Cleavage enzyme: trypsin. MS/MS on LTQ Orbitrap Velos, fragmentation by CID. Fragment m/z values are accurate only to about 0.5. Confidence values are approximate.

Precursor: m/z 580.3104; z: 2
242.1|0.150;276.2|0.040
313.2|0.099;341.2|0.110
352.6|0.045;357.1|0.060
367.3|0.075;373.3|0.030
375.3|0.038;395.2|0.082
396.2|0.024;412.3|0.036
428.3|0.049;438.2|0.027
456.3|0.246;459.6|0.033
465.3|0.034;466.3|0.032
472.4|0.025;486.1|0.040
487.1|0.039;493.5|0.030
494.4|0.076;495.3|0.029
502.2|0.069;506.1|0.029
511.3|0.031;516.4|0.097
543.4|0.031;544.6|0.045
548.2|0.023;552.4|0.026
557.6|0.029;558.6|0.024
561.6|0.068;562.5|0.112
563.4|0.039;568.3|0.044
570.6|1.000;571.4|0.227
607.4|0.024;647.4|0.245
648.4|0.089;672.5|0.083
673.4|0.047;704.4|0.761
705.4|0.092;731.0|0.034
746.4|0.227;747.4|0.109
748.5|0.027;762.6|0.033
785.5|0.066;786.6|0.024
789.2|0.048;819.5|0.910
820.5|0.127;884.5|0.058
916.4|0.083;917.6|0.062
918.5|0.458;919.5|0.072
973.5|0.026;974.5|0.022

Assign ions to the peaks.
276.2 (y2 +TR); 375.3 (y3 +V); 607.4 (y5 +TM); 704.4 (y6 +P); 819.5 (y7 +D); 918.5 (y8 +V); 516.4 (y9(2+) +I); 242.1 (b3 +AGI); 341.2 (b4 +V); 456.3 (b5 +D); 785.5 (b8 +PTM); 884.5 (b9 +V); 438.2 (b5-H2O); 313.2 (a4); 428.3 (a5); 705.4 (y6+i); 786.6 (b8+i); 820.5 (y7+i); 919.5 (y8+i)

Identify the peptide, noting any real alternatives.
AGIVDPTMVTR
Estimated probability: 99%

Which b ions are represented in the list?
b3, b4, b5, b8 and b9.

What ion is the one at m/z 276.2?
That peak, m/z 276.2, is y2: the last 2 residues (TR), charge 1+.

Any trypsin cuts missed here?
No site was missed.